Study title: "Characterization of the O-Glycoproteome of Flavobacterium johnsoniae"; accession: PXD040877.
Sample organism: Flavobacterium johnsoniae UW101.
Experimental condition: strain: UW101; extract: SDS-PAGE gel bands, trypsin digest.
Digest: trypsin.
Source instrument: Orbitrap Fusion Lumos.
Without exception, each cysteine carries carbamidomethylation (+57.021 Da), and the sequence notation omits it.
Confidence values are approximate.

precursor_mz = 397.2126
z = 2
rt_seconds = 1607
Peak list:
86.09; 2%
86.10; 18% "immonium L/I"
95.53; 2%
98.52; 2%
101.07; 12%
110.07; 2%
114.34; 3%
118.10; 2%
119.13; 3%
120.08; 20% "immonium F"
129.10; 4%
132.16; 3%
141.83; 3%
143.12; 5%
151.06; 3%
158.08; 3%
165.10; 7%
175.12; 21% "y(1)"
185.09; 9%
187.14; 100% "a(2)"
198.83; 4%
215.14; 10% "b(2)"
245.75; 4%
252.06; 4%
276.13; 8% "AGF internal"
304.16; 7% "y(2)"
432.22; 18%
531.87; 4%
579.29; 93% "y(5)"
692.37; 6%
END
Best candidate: ITAGFER
Confidence in the match: 50%